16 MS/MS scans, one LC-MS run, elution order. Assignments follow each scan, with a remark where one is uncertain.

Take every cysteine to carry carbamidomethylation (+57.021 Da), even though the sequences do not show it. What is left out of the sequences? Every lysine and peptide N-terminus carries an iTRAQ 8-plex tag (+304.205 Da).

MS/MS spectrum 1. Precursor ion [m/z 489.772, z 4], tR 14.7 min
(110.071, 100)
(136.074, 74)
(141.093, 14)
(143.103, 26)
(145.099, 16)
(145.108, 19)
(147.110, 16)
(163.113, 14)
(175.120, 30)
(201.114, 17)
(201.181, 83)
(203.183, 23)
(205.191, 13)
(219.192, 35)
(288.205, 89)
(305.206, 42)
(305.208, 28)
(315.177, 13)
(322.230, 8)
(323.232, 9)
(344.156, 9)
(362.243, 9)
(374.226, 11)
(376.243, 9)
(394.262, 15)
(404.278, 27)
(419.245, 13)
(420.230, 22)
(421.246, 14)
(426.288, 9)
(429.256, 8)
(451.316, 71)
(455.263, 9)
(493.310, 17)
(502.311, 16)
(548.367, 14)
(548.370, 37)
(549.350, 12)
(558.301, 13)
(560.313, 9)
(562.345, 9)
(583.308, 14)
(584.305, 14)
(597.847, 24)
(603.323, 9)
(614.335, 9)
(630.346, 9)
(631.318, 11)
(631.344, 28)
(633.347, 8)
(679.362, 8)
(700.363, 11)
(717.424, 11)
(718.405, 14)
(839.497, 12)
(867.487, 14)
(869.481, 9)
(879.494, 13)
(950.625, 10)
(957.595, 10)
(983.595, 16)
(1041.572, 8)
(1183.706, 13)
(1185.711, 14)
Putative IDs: unknown
Neutral mass: 1955.059 Da

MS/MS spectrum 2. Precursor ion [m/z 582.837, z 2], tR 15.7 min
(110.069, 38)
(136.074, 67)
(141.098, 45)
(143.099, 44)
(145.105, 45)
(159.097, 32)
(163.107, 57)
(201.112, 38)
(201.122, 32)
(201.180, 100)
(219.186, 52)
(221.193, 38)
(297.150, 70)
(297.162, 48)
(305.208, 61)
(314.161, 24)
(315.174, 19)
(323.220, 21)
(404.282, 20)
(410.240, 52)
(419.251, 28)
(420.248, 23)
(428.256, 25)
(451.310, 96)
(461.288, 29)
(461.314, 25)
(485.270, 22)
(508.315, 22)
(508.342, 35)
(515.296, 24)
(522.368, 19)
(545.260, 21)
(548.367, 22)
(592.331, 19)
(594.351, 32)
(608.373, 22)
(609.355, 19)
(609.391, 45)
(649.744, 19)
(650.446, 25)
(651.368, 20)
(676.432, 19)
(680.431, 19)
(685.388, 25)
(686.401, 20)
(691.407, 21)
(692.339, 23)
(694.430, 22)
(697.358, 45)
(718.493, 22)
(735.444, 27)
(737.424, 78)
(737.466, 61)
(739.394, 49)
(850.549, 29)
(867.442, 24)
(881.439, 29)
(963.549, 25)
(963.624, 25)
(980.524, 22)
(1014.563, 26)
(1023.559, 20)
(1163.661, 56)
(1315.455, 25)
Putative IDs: no reliable match
Neutral mass: 1163.659 Da

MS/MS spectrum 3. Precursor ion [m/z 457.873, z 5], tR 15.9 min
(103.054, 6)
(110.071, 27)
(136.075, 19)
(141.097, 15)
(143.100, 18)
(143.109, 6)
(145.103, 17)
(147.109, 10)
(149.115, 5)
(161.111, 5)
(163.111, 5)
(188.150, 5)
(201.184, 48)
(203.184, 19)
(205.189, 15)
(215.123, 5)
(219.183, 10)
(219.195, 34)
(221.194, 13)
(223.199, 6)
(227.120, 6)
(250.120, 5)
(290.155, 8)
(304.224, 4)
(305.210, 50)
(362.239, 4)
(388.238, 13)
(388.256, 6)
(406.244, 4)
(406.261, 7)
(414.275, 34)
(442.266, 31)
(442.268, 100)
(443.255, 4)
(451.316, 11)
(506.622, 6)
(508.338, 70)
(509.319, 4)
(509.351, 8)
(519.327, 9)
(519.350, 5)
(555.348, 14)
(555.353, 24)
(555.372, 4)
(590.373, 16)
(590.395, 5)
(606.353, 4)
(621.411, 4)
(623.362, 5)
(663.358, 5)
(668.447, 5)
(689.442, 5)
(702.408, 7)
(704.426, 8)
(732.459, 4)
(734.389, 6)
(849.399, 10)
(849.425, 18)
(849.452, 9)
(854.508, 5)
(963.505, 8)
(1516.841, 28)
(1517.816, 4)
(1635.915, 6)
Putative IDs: no peptide assigned
Neutral mass: 2284.329 Da

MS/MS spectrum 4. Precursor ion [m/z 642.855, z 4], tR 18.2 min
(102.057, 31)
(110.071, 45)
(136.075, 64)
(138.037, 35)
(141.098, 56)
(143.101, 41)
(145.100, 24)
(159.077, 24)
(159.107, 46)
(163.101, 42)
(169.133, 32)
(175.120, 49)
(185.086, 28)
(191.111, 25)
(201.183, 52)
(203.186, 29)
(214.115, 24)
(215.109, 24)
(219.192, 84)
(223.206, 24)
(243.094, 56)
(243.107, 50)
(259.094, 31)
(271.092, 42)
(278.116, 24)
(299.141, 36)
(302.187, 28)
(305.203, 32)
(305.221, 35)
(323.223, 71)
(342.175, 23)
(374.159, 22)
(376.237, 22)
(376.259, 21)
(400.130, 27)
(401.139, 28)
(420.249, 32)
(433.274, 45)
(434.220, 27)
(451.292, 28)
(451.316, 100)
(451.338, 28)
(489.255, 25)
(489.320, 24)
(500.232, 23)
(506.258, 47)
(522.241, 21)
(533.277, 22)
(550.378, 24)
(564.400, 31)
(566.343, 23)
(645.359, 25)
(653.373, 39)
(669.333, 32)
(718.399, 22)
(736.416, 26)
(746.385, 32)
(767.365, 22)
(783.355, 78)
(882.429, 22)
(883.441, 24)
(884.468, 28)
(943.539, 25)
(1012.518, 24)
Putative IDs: no reliable match
Neutral mass: 2567.391 Da

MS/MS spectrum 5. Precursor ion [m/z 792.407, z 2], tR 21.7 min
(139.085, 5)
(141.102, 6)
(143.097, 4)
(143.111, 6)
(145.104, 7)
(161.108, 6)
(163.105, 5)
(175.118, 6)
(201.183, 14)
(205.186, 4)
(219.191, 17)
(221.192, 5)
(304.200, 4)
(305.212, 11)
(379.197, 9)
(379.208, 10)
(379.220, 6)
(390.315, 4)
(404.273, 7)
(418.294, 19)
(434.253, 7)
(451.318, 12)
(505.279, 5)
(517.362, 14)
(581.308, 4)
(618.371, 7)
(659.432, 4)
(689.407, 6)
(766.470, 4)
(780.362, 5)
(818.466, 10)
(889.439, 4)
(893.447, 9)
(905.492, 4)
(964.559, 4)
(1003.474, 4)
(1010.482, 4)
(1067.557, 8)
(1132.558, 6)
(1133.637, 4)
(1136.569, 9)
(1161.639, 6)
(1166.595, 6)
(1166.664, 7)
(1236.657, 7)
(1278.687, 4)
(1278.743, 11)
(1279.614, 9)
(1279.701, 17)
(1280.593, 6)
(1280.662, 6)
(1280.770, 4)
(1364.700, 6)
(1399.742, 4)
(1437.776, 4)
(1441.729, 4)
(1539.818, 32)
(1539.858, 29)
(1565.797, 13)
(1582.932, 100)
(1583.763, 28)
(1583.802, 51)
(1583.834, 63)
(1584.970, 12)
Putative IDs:
  FENIQMENVR	85%
Chemical formula: C61[13C]7H110N19[15N]O21S | Theoretical neutral mass: 1582.8080 Da | Bond coverage: 5 of 9 | Neutral mass: 1582.799 Da
Ions assigned: {"175.118": "y1", "889.439": "y7", "1003.474": "y8", "1132.558": "y9", "581.308": "b2", "1067.557": "b6", "1583.802": "parent", "305.212": "tag ion"}

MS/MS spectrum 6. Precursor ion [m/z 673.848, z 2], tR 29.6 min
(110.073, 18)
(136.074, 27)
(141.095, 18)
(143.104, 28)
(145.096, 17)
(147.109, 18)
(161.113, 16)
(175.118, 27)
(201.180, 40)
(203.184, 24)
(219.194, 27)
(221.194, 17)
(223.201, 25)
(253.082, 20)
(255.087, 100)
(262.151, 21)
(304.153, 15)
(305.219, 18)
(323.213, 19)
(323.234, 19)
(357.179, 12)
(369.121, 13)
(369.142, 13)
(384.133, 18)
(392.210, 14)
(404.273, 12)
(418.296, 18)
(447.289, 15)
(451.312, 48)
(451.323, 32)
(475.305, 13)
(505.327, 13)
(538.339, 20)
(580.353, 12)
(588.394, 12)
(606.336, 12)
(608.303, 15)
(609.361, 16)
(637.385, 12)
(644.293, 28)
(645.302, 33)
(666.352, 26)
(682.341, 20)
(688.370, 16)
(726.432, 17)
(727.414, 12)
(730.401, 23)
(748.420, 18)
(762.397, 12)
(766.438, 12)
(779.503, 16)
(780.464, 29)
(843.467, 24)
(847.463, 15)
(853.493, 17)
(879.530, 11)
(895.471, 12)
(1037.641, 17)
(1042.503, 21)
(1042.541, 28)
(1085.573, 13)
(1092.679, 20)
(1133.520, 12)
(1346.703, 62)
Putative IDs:
  FVYEIESR	85%
Chemical formula: C55[13C]7H95N14[15N]O18 | Theoretical neutral mass: 1345.7185 Da | Bond coverage: 4 of 7 | Source protein: PB1-like domain-containing protein (Ahy_A08g040669, A0A445BZZ4) | Location: 2729-2736 | Organism: Arachis hypogaea | Neutral mass: 1345.681 Da
Ions assigned: {"175.118": "y1", "262.151": "y2", "895.471": "y7", "843.467": "b4", "1085.573": "b6", "136.074": "imm Y"}

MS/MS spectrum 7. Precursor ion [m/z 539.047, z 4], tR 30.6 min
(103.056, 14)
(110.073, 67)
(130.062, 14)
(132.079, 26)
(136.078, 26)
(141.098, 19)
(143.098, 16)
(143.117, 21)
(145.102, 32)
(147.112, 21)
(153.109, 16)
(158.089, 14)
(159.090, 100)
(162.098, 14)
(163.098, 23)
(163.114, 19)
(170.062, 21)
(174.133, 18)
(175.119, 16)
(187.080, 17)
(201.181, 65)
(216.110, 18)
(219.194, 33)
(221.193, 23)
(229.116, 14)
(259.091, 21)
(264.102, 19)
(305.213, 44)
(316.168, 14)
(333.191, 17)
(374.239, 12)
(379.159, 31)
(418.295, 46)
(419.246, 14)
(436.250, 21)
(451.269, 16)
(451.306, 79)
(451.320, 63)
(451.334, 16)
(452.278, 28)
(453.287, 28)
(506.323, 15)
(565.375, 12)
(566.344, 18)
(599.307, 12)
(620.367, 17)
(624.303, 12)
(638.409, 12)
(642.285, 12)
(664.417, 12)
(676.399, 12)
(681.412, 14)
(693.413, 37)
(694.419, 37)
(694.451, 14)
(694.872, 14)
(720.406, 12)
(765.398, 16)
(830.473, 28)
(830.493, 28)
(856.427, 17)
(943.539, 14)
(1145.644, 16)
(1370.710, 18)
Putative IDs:
  FLQHITTGEGAGWK	95%
Chemical formula: C85[13C]14H153N25[15N]2O26 | Theoretical neutral mass: 2152.1890 Da | Bond coverage: 9 of 13 | Neutral mass: 2152.159 Da
Ions assigned: {"451.320": "y1", "694.419": "y3", "452.278": "b1", "565.375": "b2", "693.413": "b3", "830.473": "b4", "943.539": "b5", "1145.644": "b7", "694.872": "b10 2+", "620.367": "y2-NH3", "676.399": "b3-NH3", "1370.710": "b10-H2O", "110.073": "imm H", "159.090": "imm W", "305.213": "tag ion"}

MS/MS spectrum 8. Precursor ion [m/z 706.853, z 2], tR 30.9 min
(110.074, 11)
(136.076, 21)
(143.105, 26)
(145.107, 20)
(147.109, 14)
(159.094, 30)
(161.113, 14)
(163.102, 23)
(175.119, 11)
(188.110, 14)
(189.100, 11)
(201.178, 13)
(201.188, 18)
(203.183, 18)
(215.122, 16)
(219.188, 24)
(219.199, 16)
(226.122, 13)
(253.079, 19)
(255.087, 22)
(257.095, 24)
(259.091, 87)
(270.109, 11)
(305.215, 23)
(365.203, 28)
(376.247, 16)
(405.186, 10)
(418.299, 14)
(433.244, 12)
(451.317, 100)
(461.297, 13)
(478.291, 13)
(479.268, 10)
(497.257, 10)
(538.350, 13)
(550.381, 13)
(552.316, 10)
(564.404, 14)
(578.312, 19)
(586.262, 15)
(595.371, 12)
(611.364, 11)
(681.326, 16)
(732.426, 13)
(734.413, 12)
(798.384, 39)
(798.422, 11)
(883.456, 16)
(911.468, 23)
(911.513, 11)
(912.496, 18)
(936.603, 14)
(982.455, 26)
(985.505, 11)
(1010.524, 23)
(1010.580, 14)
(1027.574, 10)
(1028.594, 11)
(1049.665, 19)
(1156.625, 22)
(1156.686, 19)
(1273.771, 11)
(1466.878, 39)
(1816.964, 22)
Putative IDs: no peptide assigned
Neutral mass: 1411.691 Da

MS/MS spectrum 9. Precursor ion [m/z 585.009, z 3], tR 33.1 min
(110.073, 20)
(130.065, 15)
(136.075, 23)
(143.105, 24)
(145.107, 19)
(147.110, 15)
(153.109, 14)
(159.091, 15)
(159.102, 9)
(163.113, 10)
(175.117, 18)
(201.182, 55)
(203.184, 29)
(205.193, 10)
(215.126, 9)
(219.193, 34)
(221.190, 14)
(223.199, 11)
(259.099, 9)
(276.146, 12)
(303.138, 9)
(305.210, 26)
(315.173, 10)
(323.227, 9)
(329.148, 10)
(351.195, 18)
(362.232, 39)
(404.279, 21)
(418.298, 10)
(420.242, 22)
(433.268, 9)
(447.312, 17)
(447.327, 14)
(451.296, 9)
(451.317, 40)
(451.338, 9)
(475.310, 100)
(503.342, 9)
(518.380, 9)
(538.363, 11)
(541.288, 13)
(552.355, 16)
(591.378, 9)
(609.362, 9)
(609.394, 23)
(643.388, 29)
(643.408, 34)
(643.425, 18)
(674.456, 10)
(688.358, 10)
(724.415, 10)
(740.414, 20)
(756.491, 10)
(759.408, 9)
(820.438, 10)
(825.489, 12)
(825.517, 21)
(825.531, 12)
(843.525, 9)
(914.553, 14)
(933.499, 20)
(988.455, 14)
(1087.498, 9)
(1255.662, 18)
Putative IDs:
  GIPAISAVMGTK	99%
Chemical formula: C64[13C]14H137N19[15N]2O21S | Theoretical neutral mass: 1752.0429 Da | Bond coverage: 10 of 11 | Neutral mass: 1752.005 Da
Ions assigned: {"451.317": "y1", "552.355": "y2", "609.394": "y3", "740.414": "y4", "420.242": "y5 2+", "362.232": "b1", "475.310": "b2", "643.408": "b4", "756.491": "b5", "843.525": "b6", "914.553": "b7", "591.378": "y3-H2O", "825.517": "b6-H2O", "447.327": "a2", "305.210": "tag ion"}

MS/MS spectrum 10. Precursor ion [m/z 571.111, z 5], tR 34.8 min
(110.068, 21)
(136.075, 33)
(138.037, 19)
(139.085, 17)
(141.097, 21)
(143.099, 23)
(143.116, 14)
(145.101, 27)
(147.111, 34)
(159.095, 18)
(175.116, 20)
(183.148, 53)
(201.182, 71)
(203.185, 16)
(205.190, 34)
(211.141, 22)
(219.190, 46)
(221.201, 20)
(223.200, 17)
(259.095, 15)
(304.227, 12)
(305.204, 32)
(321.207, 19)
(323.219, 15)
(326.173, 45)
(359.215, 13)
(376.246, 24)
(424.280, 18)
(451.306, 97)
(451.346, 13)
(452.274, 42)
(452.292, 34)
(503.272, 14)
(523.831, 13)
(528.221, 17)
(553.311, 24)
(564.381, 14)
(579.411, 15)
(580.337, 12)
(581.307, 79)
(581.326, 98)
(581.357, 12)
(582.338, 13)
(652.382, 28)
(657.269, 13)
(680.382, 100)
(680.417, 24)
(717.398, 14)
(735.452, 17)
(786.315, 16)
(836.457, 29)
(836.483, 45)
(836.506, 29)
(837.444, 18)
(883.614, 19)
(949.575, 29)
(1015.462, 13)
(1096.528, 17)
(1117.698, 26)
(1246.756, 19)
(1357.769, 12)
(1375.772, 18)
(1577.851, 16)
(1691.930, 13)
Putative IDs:
  FEVVGIPLDSDEEAYKK	75%
  FEVVGIPLDSDEESFKK	25%
More than one peptide fits the precursor and some of the fragments.
Neutral mass: 2850.519 Da
Ions assigned for the first candidate: {"451.306": "y1", "883.614": "y2", "523.831": "y3 2+", "1117.698": "y4", "1246.756": "y5", "1375.772": "y6", "1577.851": "y8", "452.274": "b1", "581.326": "b2", "680.382": "b3", "836.483": "b5", "949.575": "b6", "1357.769": "y6-H2O", "424.280": "a1", "553.311": "a2", "652.382": "a3", "326.173": "PLD internal", "528.221": "PLDSD internal", "657.269": "PLDSDE internal", "136.075": "imm Y", "305.204": "tag ion", "582.338": "b2 isotope"}

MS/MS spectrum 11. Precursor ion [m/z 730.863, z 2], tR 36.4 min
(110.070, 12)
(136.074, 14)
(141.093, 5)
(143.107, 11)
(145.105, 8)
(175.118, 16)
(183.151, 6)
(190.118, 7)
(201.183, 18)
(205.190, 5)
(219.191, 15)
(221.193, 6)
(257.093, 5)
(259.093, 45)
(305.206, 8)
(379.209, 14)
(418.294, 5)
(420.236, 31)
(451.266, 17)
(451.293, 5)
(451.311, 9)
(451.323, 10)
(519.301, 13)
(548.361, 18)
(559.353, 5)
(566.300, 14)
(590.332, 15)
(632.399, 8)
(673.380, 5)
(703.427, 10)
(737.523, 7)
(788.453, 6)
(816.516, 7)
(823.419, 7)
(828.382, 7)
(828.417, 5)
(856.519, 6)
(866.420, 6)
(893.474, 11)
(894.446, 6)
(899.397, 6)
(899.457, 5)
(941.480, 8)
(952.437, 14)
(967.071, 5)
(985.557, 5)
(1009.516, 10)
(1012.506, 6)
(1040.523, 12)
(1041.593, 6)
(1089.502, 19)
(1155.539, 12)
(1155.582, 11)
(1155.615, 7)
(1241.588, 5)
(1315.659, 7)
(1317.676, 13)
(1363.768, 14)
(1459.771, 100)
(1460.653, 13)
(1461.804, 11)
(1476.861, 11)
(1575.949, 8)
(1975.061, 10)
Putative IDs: none found
Neutral mass: 1459.711 Da

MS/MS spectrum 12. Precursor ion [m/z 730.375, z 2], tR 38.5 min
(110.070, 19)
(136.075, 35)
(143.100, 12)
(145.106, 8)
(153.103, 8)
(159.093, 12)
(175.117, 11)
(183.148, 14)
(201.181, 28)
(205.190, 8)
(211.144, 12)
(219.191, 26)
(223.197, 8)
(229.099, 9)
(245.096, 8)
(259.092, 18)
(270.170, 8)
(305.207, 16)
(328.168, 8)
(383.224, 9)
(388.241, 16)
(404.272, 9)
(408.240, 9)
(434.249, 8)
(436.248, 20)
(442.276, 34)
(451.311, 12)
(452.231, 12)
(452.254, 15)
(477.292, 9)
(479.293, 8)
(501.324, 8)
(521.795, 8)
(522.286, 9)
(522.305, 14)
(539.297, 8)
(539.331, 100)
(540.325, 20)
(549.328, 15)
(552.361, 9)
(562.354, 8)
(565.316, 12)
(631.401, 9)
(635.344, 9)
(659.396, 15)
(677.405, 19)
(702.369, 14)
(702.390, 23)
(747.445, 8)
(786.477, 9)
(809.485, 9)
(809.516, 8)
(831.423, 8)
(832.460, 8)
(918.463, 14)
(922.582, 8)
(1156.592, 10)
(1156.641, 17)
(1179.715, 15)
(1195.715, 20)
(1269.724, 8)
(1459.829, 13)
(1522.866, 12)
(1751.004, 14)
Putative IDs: not identified
Neutral mass: 1458.735 Da

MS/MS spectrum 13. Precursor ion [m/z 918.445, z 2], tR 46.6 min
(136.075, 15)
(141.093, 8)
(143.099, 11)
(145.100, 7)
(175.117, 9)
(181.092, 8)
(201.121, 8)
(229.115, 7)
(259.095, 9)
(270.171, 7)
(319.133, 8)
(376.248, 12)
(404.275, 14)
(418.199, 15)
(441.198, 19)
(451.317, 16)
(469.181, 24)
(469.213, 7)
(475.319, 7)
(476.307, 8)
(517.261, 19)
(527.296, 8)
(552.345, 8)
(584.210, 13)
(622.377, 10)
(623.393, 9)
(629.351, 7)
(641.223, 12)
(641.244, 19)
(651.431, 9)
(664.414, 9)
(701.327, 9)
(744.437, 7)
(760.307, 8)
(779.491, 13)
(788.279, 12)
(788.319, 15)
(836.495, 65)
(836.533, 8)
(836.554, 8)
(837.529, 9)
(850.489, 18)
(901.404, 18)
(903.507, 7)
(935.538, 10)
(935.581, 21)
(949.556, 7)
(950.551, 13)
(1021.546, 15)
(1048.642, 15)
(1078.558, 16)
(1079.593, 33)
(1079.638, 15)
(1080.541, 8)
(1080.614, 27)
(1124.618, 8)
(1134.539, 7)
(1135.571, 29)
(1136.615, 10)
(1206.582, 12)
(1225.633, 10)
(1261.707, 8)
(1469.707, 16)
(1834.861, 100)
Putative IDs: unassigned
Neutral mass: 1834.875 Da

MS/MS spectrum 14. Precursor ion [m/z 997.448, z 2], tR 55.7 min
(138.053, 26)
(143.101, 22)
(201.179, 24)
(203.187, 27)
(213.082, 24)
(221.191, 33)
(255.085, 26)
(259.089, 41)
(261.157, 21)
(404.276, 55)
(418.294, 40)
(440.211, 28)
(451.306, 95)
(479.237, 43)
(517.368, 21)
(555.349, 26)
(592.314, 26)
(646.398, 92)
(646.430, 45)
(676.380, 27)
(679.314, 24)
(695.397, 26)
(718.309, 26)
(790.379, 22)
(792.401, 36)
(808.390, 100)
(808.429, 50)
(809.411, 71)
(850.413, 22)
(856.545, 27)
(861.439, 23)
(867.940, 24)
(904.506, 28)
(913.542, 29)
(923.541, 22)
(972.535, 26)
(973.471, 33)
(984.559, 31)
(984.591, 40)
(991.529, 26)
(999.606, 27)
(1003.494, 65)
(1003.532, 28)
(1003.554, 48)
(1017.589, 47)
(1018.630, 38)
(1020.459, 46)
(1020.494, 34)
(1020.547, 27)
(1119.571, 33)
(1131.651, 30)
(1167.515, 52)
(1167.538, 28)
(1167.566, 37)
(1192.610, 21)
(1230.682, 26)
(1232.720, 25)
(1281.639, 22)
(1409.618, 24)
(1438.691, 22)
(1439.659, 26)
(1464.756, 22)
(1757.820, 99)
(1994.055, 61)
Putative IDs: unknown
Neutral mass: 1992.881 Da

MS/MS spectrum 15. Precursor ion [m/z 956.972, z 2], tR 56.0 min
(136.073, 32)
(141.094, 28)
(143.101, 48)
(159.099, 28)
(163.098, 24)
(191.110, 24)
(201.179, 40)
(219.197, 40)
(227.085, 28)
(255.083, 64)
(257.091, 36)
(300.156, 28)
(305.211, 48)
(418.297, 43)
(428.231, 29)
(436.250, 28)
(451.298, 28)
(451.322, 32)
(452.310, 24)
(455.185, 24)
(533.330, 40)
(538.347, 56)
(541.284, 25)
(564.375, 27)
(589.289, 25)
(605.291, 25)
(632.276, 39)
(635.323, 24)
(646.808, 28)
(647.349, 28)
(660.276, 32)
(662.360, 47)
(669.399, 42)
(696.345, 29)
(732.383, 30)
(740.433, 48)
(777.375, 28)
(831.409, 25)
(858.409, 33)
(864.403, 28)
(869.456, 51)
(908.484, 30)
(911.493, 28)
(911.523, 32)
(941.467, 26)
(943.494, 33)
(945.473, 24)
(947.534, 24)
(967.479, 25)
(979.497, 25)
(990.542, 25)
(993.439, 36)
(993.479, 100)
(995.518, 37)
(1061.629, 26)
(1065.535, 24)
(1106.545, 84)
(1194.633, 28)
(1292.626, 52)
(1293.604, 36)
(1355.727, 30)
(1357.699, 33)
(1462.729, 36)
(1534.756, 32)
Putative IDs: unidentified
Neutral mass: 1911.929 Da

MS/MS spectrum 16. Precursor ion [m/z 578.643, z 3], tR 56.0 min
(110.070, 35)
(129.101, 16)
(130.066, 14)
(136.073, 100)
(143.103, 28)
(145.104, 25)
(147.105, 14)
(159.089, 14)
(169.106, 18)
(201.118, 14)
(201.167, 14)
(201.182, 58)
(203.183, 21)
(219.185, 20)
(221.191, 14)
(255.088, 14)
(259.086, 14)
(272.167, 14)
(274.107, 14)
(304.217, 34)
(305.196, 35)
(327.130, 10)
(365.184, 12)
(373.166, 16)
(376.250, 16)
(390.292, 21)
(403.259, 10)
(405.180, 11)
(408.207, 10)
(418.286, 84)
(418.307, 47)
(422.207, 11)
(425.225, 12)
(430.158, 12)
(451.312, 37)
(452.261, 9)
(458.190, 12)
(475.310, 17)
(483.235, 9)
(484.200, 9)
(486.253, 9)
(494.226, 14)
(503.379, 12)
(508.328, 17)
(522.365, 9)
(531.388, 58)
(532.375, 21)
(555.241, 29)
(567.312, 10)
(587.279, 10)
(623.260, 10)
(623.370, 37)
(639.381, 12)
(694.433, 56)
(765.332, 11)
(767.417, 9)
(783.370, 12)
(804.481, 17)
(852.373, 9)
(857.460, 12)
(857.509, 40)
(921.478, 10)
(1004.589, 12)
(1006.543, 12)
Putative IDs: unidentified
Neutral mass: 1732.907 Da

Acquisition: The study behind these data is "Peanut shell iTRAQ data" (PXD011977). Sample species: Arachis hypogaea. Sample conditions: run type: fraction series; material: shell; extract: high-pH reversed-phase peptide fraction; itraq channels: mixed treatment conditions. The peptides come from proteins digested with trypsin. Analysis was carried out on TripleTOF 5600.